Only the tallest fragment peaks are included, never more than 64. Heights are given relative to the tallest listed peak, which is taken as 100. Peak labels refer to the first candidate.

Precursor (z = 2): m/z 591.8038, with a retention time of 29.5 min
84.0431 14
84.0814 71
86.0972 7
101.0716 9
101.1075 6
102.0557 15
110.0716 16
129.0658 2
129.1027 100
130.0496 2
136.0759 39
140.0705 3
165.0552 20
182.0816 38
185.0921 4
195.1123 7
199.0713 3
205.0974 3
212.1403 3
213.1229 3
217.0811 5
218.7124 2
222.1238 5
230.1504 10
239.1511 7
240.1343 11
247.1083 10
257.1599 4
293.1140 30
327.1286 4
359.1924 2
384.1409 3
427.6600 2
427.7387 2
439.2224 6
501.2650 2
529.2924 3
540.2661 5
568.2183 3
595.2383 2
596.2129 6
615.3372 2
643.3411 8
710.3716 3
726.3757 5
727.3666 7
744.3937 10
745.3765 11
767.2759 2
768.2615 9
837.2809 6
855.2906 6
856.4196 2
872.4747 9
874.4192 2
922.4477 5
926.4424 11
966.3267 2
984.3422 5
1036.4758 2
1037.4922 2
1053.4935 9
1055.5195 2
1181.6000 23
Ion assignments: 84.0814 (immonium K-NH3), 136.0759 (immonium Y), 182.0816 (y1), 293.1140 (y2-H2O), 102.0557 (immonium E), 84.0431 (immonium E-H2O), 240.1343 (b2-NH3), 926.4424 (y8), 744.3937 (b7), 101.0716 (immonium Q), 872.4747 (b8), 643.3411 (b6), 727.3666 (b7-NH3), 239.1511 (b2-H2O), 86.0972 (immonium L/I), 439.2224 (y3), 101.1075 (a1), 726.3757 (b7-H2O), 540.2661 (y4), 257.1599 (b2), 710.3716 (y6), 1037.4922 (y9-NH3), 1036.4758 (y9-H2O), 501.2650 (b9^2+), 427.7387 (b8-H2O^2+), 359.1924 (internal TKE)
First choice: KQSEGLTKEY
Estimated confidence: 0.99
Modifications: none; Molecular formula: C51H83N13O19; Calculated mass: 1181.5928 Da; From protein: B-cell receptor-associated protein 31 (BCAP31, P51572); Order not fixed by the main ion series: K1-Q2, S3-E4, G5-L6

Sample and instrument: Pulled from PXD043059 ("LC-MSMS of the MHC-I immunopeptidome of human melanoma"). Sample origin: Homo sapiens. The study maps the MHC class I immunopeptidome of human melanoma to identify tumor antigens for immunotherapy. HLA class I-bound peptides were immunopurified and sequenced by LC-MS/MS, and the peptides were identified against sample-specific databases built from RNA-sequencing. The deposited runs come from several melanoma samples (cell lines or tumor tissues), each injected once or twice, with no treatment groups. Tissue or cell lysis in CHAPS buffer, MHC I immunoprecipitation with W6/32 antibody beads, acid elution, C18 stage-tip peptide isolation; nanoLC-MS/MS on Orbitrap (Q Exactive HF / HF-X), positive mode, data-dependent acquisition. Conditions of this sample: extract: MHC class I immunoprecipitated peptides. Sample preparation did not include digestion with a protease.